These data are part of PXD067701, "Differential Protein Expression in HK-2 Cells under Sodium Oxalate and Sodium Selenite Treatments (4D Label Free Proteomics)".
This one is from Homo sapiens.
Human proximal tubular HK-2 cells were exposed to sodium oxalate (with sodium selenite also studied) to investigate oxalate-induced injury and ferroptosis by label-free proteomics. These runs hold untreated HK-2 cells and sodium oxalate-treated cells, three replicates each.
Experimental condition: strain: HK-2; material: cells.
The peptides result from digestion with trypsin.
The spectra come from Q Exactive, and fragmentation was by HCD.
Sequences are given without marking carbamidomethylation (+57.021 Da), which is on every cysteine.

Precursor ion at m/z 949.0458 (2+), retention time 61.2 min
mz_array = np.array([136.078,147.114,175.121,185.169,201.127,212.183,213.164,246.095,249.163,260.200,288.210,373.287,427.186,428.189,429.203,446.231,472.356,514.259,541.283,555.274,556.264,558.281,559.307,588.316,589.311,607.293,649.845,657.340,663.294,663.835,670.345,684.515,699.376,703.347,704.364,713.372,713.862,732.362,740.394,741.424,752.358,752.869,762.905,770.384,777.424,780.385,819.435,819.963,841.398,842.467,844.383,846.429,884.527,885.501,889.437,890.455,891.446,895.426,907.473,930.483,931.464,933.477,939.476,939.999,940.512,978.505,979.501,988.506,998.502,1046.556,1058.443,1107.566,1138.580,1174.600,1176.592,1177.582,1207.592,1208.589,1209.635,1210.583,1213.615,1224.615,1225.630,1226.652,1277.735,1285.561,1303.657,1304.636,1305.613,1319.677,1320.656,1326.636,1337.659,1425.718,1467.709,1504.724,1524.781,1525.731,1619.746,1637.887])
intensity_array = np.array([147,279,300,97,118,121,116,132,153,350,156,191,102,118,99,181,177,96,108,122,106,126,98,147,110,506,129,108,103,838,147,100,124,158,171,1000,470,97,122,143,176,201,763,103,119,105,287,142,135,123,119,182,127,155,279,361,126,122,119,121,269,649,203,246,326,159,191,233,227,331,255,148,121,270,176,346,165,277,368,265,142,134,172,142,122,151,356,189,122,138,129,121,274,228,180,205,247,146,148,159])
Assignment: KGTMTTGHNVADLVVILK (good, 90%)
Molecular formula: C83H145N23O25S | Calculated monoisotopic mass: 1896.0503 Da | Mass error: +14.1 ppm | Intensity explained: 28% | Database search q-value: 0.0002 | Organism: Homo sapiens | Measured neutral mass: 1896.077 Da | Residues the ladder does not order: K1-V10, A11-D12
Fragment assignments:
147.114 → y1
260.200 → y2
373.287 → y3
472.356 → y4
514.259 → b10^2+
607.293 → b12^2+
663.835 → b13^2+
684.515 → y6
704.364 → b14-18^2+
713.372 → b14^2+
762.905 → b15^2+
819.435 → b16^2+
940.512 → parent-17^2+
1326.636 → b13
1425.718 → b14
1524.781 → b15
1637.887 → b16